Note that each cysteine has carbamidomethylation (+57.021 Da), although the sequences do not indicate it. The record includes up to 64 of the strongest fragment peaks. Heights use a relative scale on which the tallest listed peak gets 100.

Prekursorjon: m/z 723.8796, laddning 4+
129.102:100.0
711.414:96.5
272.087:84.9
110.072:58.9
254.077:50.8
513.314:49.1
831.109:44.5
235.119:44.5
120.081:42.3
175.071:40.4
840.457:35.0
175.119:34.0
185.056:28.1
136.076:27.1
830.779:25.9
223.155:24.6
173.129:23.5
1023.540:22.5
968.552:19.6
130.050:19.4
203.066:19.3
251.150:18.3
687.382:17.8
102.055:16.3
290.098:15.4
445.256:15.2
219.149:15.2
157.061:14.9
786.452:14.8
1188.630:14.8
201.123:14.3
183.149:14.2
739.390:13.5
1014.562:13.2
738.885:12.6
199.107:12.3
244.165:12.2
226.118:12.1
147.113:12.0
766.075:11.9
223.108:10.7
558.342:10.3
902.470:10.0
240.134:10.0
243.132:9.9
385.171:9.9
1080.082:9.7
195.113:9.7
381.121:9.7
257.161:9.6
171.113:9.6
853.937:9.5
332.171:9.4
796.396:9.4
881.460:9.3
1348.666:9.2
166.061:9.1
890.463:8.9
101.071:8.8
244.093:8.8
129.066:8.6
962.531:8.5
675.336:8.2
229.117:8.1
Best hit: DSSLPPHILEVIDKCGYKEPTPIQR (0.99)
Mods: only the fixed ones
Calculated mass: 2891.4851 Da
Explained intensity: 70%
From protein: Probable ATP-dependent RNA helicase DDX23 (DDX23, Q9BUQ8)
Location: 395-419
Residues the ladder does not order: D1-S2, L9-E10, C15-Y17, P20-T21, P22-Q24
Fragment assignments: 175.119 [y1] | 513.314 [y4] | 257.161 [y4 2+] | 711.414 [y6] | 840.457 [y7] | 968.552 [y8] | 1348.666 [y11] | 738.885 [y12 2+] | 796.396 [y13 2+] | 902.470 [y15 2+] | 1023.540 [y17 2+] | 1080.082 [y18 2+] | 766.075 [y19 3+] | 830.779 [y21 3+] | 203.066 [b2] | 290.098 [b3] | 1188.630 [b11] | 185.056 [b2-H2O] | 272.087 [b3-H2O] | 385.171 [b4-H2O] | 175.071 [a2] | 171.113 [int. PT-CO] | 173.129 [int. SL-CO] | 195.113 [int. PP] | 199.107 [int. PT] | 201.123 [int. SL] | 223.155 [int. HI-CO] | 229.117 [int. EV] | 235.119 [int. PH] | 243.132 [int. LE] | 251.150 [int. HI] | 332.171 [int. PPH] | 381.121 [int. CGY] | 445.256 [int. LPPH] | 558.342 [int. PPHIL] | 687.382 [int. PPHILE] | 101.071 [imm. Q] | 102.055 [imm. E] | 110.072 [imm. H] | 136.076 [imm. Y] | 739.390 [y12 2+ isotope] | 831.109 [y21 3+ isotope]

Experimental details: Sampled organism(s): Homo sapiens. Sample conditions: material: peripheral blood mononuclear cells; treatment: inflammatory stimulation; extract: nuclear proteins; method: Q Exactive LC-MS/MS. Digestion of the proteins employed trypsin. Fragmentation method: HCD.